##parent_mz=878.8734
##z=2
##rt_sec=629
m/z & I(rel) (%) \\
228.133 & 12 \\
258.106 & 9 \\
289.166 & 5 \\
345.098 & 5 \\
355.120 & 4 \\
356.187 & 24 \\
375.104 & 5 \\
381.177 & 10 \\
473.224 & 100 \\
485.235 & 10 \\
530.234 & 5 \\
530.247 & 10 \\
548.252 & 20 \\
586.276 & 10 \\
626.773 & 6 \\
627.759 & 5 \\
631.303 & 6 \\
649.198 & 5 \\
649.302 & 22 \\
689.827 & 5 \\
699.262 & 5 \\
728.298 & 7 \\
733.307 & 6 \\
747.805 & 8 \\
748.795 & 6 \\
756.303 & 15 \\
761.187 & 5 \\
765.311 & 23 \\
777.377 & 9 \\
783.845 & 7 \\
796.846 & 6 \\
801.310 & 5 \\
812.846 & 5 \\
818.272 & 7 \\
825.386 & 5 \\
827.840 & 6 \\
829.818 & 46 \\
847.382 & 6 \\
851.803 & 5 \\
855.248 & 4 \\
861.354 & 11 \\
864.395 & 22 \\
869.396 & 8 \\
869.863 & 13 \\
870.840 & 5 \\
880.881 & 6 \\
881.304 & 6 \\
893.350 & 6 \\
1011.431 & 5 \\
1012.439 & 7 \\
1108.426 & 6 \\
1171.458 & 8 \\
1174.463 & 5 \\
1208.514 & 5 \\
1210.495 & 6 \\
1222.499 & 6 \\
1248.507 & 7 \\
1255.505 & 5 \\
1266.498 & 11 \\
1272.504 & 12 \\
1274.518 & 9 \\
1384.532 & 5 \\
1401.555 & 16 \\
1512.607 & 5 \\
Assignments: b2 228.133; internal QE 258.106; y2 289.166; b3 356.187; y3-H2O 473.224; b4 485.235; y4-H2O 530.247; y4 548.252; b5 586.276; y10-H2O(2+) 627.759; y5-H2O 631.303; y5 649.302; b6-H2O 728.298; y12-CH4SO(2+) 733.307; y12-H2O(2+) 756.303; y12(2+) 765.311; y6 777.377; y13-H2O(2+) 812.846; y7-NH3 847.382; y7 864.395; parent-H2O(2+) 869.863; b7 893.350; y8 1011.431; b9 1108.426; y9 1171.458; y10-CH4SO 1208.514; b11-H2O 1248.507; y10-NH3 1255.505; b11 1266.498; y10 1272.504; y11-NH3 1384.532; y11 1401.555; y12-NH3 1512.607
First choice: NIQETC[+57.0215]M[+15.9949]SQTGW[+15.9949]NR (0.85) / other (0.15)
Share of listed intensity explained: 65%
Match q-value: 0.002
Protein match: Glucose-6-phosphate 1-dehydrogenase X (G6pdx, Q00612)
Protein's organism: Mus musculus

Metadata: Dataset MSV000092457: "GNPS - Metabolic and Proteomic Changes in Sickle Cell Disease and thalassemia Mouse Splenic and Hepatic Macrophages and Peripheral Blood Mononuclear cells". Material from Mus musculus was analysed. The study asks how macrophage metabolism and proteome are reprogrammed in two mouse models of beta-globin disorders: Berkeley sickle cell mice (Berk-ss) and beta-thalassemia mice (Hbbth3/+). Both are compared with background C57BL6/J mice. Spleen macrophages, liver macrophages and peripheral blood mononuclear cells were profiled by metabolomics and proteomics. Sample details: material: spleen macrophages; health: beta-thalassemia; genotype: Hbbth3/+ (heterozygous beta1/beta2 globin deletion). Enzyme used for proteolysis: trypsin. Recorded on timsTOF Pro 2.